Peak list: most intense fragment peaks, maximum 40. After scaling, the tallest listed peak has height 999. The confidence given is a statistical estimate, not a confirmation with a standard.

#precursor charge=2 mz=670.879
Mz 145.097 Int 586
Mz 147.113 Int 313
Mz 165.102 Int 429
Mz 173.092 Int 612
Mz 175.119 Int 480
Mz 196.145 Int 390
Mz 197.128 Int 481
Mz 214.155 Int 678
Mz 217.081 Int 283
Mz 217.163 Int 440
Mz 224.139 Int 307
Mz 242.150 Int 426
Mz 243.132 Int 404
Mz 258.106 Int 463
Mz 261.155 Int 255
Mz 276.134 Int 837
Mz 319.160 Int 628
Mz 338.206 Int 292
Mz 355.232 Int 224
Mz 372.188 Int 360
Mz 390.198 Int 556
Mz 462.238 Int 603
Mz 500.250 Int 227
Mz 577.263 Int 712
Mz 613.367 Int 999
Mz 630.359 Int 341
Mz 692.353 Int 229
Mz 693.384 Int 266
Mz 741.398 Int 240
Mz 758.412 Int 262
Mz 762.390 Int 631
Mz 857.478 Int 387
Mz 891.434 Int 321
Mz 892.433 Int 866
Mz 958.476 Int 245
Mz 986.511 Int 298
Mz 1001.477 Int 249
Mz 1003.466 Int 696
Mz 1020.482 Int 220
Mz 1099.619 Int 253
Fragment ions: 214.155 (a2), 242.150 (b2), 857.478 (y7), 372.188 (y3-NH3), 630.359 (y5), 147.113 (y1), 224.139 (b2-H2O), 986.511 (y8), 338.206 (b3-NH3), 693.384 (b6-H2O), 758.412 (y6), 261.155 (y2), 1099.619 (y9), 741.398 (y6-NH3), 500.250 (y4-NH3), 355.232 (b3)
First choice: QLLEVQLQQNK
Posterior probability: 99%
Other candidates: none
Mods: none; From protein: Golgin subfamily B member 1 (GOLGB1, Q14789); Location: 2553-2563; Organism: Homo sapiens; Observed mass: 1339.743 Da

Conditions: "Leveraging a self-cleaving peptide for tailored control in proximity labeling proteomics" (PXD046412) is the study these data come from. Sampled organism(s): Homo sapiens. Experimental condition: material: cells; extract: streptavidin pull-down of biotinylated proteins. Proteins were proteolysed with trypsin. Note that the instrument was Q Exactive HF. Fragment peaks have been charge-reduced to 1+ wherever their charge could be determined.